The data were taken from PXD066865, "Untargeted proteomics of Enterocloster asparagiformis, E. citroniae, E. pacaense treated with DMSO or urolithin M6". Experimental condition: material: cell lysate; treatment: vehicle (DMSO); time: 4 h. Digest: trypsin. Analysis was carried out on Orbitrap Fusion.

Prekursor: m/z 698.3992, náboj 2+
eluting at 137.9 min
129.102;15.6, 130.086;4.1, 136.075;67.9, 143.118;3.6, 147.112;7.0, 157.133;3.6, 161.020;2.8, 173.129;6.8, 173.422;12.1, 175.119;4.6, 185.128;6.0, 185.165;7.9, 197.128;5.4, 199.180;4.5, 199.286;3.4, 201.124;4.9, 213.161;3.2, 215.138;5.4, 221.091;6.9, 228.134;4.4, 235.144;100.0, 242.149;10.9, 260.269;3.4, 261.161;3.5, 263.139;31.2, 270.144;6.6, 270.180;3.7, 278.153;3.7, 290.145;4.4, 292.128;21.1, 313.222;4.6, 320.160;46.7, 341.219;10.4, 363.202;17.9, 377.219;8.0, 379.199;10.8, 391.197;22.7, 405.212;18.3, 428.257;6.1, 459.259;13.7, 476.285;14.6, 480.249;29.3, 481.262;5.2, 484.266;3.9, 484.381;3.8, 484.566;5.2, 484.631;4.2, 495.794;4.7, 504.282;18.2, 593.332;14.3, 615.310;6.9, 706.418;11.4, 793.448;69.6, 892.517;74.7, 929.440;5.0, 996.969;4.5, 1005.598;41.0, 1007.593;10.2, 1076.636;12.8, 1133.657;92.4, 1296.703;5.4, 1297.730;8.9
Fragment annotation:
147.11 y1 +K
278.15 y2 +M
379.20 y3 +T
480.25 y4 +T
593.33 y5 +L
706.42 y6 +L
793.45 y7 +S
892.52 y8 +V
1005.60 y9 +L
1076.64 y10 +A
1133.66 y11 +G
263.14 b2 +VY
320.16 b3 +G
391.20 b4 +A
504.28 b5 +L
129.10 y1-H2O
130.09 y1-NH3
235.14 a2
363.20 a4
476.29 a5
157.13 internal AL-CO
173.13 internal SL-CO
185.13 internal AL
185.17 internal LV-CO
197.13 internal LT-H2O
201.12 internal SL
213.16 internal LV
215.14 internal LT
221.09 internal YG
242.15 internal GAL
292.13 internal YGA
341.22 internal GALV
405.21 internal YGAL
136.08 immonium Y
Interpretation: VYGALVSLLTTMK
How sure: 99%
Modified residues: none
Molecular formula: C64H110N14O18S
Calculated monoisotopic mass: 1394.7843 Da
Error: -0.3 ppm
Explained intensity: 84%
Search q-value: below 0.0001
Observed mass: 1394.784 Da